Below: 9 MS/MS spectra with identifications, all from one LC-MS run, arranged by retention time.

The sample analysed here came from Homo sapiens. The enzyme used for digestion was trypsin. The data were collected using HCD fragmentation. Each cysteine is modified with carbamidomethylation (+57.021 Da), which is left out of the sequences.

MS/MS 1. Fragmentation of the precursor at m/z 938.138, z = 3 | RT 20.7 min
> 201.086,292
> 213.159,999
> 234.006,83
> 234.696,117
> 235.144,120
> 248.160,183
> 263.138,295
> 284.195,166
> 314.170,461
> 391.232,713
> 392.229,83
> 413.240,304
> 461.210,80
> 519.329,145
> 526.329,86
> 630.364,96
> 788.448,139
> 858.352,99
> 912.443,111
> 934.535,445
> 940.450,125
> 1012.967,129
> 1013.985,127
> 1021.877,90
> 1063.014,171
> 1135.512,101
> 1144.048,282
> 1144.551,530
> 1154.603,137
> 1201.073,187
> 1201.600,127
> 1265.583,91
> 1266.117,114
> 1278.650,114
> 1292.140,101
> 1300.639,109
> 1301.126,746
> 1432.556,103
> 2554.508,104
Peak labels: y(3) +PFK = 391.232 | y(4) +K = 519.329 | y(8) = 934.535 | y(12) = 1278.650 | y(19)(2+) = 1012.967 | y(21)(2+) +YV = 1144.048 | y(24)(2+) +AEL = 1300.639 | b(2) +VL = 213.159 | b(3) +A = 284.195 | b(4) +E = 413.240 | b(5) +L = 526.329 | b(7) +YV = 788.448 | y(5)-H2O = 630.364 | y(21)-NH3(2+) = 1135.512 | internal-AE = 201.086 | internal-YV-CO = 235.144 | internal-YV = 263.138 | internal-LAE = 314.170 | y(21)(2+) iso1 = 1144.551
ID: VLAELYVSDREGSDATGDGTKEKPFK
Est. probability: 90%

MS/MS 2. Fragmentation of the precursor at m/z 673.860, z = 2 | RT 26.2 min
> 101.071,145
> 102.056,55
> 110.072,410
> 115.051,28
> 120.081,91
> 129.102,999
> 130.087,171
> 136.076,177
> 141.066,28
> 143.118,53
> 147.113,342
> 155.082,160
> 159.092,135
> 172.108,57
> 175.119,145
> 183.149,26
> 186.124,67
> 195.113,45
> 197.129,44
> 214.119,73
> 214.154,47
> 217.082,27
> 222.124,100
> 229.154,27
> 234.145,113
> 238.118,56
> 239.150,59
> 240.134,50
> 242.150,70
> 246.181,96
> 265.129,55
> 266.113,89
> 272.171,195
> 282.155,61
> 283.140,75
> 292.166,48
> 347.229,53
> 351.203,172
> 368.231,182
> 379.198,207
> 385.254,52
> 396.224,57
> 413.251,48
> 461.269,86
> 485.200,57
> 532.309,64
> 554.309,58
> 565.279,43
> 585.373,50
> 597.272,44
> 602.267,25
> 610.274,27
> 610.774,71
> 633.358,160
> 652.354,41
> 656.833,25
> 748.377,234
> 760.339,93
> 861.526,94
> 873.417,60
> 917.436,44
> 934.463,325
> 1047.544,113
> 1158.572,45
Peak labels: y(1) +K = 147.113 | y(2) +V = 246.181 | y(3) +T = 347.229 | y(4) +N = 461.269 | y(5) +A = 532.309 | y(6) +T = 633.358 | y(7) +D = 748.377 | y(8) +W = 934.463 | y(9) +L = 1047.544 | b(1) +[+43.0058]-K = 172.108 | b(3) +QL = 413.251 | y(1)-H2O = 129.102 | y(1)-NH3 = 130.087 | y(2)-NH3 = 229.154 | y(8)-NH3 = 917.436 | y(10)-NH3 = 1158.572 | b(2)-H2O = 282.155 | b(2)-NH3 = 283.140 | b(3)-NH3 = 396.224 | a(2) = 272.171 | a(3) = 385.254 | immonium Q = 101.071 | immonium W = 159.092
ID: [+43.0058]-KQLWDTANTVK
Est. probability: 99%

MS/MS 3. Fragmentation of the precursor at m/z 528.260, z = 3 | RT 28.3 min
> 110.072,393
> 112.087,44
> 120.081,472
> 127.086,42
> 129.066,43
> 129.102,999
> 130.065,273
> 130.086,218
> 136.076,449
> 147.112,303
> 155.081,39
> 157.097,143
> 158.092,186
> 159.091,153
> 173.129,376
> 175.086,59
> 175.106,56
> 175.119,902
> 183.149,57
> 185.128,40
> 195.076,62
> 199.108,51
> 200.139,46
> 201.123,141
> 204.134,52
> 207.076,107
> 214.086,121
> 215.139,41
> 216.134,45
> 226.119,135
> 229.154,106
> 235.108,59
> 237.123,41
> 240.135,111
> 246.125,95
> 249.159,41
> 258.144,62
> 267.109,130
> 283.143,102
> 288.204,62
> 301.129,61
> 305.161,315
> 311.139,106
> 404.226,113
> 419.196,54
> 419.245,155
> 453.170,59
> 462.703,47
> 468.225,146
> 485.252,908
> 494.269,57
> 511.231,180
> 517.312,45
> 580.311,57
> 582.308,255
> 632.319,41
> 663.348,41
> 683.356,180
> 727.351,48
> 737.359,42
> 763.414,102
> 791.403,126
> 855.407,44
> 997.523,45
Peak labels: y(1) +R = 175.119 | y(2) +L = 288.204 | y(3) +M = 419.245 | y(4) +Y = 582.308 | y(5) +T = 683.356 | y(8) +ADK = 997.523 | y(10)(2+) +HE = 632.319 | b(1) +[+43.0058]-L = 157.097 | y(1)-NH3 = 158.092 | y(4)-NH3(2+) = 283.143 | a(1) = 129.102 | immonium H = 110.072 | immonium R-NH3 = 112.087 | immonium Y = 136.076
ID: [+43.0058]-LYHEADKTYMLR
Est. probability: 99%

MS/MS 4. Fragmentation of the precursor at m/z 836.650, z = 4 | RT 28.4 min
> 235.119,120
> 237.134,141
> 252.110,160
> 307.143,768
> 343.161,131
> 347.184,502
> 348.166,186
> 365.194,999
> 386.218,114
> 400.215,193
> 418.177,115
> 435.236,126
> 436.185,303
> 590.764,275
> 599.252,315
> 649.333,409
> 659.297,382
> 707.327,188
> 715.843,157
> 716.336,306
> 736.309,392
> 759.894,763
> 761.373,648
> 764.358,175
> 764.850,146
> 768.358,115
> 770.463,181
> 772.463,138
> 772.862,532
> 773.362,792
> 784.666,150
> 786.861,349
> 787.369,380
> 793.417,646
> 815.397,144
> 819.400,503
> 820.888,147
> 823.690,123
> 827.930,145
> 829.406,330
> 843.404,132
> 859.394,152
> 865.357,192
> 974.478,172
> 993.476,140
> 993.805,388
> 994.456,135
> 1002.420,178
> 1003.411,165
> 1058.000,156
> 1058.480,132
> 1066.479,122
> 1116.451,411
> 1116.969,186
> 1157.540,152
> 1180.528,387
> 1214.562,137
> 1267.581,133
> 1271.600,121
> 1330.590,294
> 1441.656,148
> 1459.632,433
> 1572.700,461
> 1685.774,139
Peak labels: y(2) +CK = 307.143 | y(3) +E = 436.185 | y(4) +Y = 599.252 | y(5) +H = 736.309 | y(6) +E = 865.357 | y(7) +H = 1002.420 | y(8) +N = 1116.451 | y(10) +TL = 1330.590 | y(11) +E = 1459.632 | y(12) +I = 1572.700 | y(12)(2+) = 786.861 | y(13) +I = 1685.774 | y(13)(2+) = 843.404 | y(17)(2+) = 1058.000 | y(25)(3+) = 993.476 | b(3) +LNH = 365.194 | b(7)(2+) = 400.215 | b(13)(2+) = 715.843 | b(14)(2+) +N = 772.862 | b(15)(2+) +I = 829.406 | y(3)-H2O = 418.177 | y(20)-NH3(2+) = 1214.562 | b(3)-H2O = 347.184 | b(3)-NH3 = 348.166 | b(13)-NH3(2+) = 707.327 | b(14)-NH3(2+) = 764.358 | b(15)-NH3(2+) = 820.888 | internal-HP = 235.119 | internal-HV = 237.134 | internal-NH = 252.110 | internal-VDQ = 343.161 | internal-HPVT = 435.236 | internal-PVTHVD = 649.333 | b(14)(2+) iso1 = 773.362 | y(12)(2+) iso1 = 787.369 | y(25)(3+) iso1 = 993.805
ID: LNHPVTHVDQSSDNIIIETLNHEHYECK with an M+1 precursor
Est. probability: 90%

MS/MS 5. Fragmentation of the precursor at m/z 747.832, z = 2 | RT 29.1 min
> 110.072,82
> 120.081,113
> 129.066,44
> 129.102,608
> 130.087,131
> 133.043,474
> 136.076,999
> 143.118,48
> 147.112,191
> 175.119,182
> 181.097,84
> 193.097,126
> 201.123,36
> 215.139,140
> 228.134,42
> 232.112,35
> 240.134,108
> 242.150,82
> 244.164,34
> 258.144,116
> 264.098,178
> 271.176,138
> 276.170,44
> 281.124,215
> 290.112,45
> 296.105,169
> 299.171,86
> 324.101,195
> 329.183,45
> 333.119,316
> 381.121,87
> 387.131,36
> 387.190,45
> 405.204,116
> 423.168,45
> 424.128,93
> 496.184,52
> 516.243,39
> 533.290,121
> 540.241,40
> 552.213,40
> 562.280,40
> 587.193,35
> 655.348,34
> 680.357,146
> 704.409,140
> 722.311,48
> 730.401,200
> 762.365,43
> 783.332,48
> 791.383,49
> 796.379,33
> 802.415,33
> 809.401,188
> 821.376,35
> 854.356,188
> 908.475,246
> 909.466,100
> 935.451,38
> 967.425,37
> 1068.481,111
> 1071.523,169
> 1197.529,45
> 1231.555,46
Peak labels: y(1) +K = 147.112 | y(3) +EE = 405.204 | y(4) +K = 533.290 | y(5) +F = 680.357 | y(6) +E = 809.401 | y(7) +V = 908.475 | y(8) +Y = 1071.523 | y(9) +C = 1231.555 | b(2) +[+43.0058]-GY = 264.098 | b(3) +C = 424.128 | b(4) +Y = 587.193 | y(1)-H2O = 129.102 | y(1)-NH3 = 130.087 | y(2)-H2O = 258.144 | y(3)-H2O = 387.190 | y(6)-H2O = 791.383 | internal-CYV = 423.168 | internal-CYVE = 552.213 | immonium F = 120.081 | immonium C(cam) = 133.043 | immonium Y = 136.076
ID: [+43.0058]-GYCYVEFKEEK
Est. probability: 99%

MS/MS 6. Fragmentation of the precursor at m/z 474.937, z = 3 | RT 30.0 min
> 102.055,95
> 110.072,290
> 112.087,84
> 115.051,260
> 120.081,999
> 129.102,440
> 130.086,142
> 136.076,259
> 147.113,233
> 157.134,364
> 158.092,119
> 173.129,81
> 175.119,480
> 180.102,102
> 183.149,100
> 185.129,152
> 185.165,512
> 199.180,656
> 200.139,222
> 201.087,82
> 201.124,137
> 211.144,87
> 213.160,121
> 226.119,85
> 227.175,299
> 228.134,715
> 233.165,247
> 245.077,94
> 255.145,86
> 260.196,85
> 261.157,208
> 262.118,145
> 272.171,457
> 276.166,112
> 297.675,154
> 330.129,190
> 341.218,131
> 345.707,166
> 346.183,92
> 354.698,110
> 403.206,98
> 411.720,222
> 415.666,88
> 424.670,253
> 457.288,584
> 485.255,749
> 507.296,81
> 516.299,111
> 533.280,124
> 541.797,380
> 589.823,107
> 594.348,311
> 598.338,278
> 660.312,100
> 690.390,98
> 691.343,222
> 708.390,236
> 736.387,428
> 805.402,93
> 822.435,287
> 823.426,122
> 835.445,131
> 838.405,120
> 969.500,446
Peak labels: y(1) +R = 175.119 | y(2) +P = 272.171 | y(4) +GK = 457.288 | y(5) +H = 594.348 | y(5)(2+) = 297.675 | y(6) +N = 708.390 | y(6)(2+) = 354.698 | y(7) +N = 822.435 | y(7)(2+) = 411.720 | y(8) +F = 969.500 | y(8)(2+) = 485.255 | y(9)(2+) +I = 541.797 | y(10)(2+) +L = 598.338 | b(1) +[+43.0058]-A = 115.051 | b(2) +I = 228.134 | b(3) +L = 341.218 | y(1)-NH3 = 158.092 | y(2)-NH3 = 255.145 | y(6)-NH3(2+) = 346.183 | y(7)-NH3 = 805.402 | y(7)-NH3(2+) = 403.206 | y(9)-NH3(2+) = 533.280 | y(10)-NH3(2+) = 589.823 | a(2) = 200.139 | internal-IL-CO = 199.180 | internal-IL = 227.175 | internal-IF-CO = 233.165 | internal-IF = 261.157 | internal-FN = 262.118 | immonium H = 110.072 | immonium R-NH3 = 112.087 | immonium F = 120.081
ID: [+43.0058]-AILIFNNHGKPR
Est. probability: 99%

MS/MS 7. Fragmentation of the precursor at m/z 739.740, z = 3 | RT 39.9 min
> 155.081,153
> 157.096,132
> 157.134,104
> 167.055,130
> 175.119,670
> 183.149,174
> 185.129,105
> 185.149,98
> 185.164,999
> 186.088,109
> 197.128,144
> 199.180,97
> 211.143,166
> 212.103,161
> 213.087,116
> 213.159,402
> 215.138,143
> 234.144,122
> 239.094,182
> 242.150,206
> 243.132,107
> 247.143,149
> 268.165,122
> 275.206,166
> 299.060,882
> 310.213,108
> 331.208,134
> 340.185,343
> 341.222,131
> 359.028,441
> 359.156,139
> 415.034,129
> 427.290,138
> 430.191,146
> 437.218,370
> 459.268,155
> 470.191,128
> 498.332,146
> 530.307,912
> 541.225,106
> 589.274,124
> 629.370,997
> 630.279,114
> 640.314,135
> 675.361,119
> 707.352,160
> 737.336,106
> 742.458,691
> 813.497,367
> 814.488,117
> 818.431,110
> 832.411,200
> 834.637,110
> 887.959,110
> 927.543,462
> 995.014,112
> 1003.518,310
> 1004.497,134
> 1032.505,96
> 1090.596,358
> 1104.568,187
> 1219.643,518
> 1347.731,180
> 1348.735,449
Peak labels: y(1) +R = 175.119 | y(3) +GV = 331.208 | y(4) +Q = 459.268 | y(5) +A = 530.307 | y(6) +V = 629.370 | y(7) +L = 742.458 | y(8) +A = 813.497 | y(9) +N = 927.543 | y(10) +Y = 1090.596 | y(11) +E = 1219.643 | y(12) +K = 1347.731 | y(16)(2+) = 887.959 | b(2) +VL = 213.159 | b(3) +Q = 341.222 | a(2) = 185.164 | internal-GV = 157.096 | internal-AL-CO = 157.134 | internal-AL = 185.129 | internal-NA = 186.088 | internal-LQ = 242.150 | internal-QTE = 359.156 | internal-TEQA = 430.191 | y(12) iso1 = 1348.735
ID: VLQTEQAVKEYNALVAQGVR with an M+1 precursor
Est. probability: 90%

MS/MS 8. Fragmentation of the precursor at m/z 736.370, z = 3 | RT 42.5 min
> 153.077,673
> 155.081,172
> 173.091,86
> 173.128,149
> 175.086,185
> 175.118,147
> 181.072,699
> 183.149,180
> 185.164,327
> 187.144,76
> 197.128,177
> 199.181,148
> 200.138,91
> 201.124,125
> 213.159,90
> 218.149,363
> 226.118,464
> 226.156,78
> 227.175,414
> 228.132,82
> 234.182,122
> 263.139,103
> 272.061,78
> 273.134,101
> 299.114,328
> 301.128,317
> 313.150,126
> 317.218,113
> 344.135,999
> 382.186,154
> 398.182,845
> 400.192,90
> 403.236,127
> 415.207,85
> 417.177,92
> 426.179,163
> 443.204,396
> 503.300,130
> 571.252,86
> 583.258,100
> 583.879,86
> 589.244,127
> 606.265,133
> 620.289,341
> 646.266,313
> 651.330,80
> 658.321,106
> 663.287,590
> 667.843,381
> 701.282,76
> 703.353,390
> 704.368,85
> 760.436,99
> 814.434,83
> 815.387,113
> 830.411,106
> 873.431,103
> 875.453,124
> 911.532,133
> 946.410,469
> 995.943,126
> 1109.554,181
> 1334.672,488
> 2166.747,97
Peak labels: y(2) +AK = 218.149 | y(3) +V = 317.218 | y(4) +W = 503.300 | y(6) +KE = 760.436 | y(7) +D = 875.453 | y(9) +SF = 1109.554 | y(11) +PQ = 1334.672 | y(11)(2+) = 667.843 | b(1) +[+43.0058]-H = 181.072 | b(2) +Y = 344.135 | b(3) +V = 443.204 | b(4) +Y = 606.265 | b(5) +G = 663.287 | b(7) +PL = 873.431 | y(2)-H2O = 200.138 | y(2)-NH3 = 201.124 | a(1) = 153.077 | a(3) = 415.207 | internal-GP = 155.081 | internal-PQ = 226.118 | internal-YV = 263.139 | internal-PQS = 313.150
ID: [+43.0058]-HYVYGPLPQSFDKEWVAK
Est. probability: 99%

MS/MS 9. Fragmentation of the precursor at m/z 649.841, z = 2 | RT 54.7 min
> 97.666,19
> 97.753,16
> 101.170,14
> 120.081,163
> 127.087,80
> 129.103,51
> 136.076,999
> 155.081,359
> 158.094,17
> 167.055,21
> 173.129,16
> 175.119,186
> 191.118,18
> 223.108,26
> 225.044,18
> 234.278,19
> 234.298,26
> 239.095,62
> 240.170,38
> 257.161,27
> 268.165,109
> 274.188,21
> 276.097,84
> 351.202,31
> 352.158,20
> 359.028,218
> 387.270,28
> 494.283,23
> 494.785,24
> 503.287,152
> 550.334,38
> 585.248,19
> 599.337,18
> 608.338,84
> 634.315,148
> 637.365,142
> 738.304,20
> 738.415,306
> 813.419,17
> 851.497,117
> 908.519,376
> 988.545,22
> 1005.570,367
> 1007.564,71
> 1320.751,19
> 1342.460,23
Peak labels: y(1) +R = 175.119 | y(2) +V = 274.188 | y(3) +L = 387.270 | y(4) +Y = 550.334 | y(5) +S = 637.365 | y(6) +T = 738.415 | y(7) +L = 851.497 | y(8) +G = 908.519 | y(9) +P = 1005.570 | y(9)(2+) = 503.287 | y(1)-NH3 = 158.094 | y(2)-NH3 = 257.161 | y(9)-NH3 = 988.545 | y(9)-H2O(2+) = 494.283 | b(2)-H2O = 276.097 | internal-PG-CO = 127.087 | internal-PG = 155.081 | internal-PGL = 268.165 | immonium Y = 136.076 | y(9)-H2O(2+) iso1 = 494.785
ID: [+43.0058]-SYPGLTSYLVR
Est. probability: 99%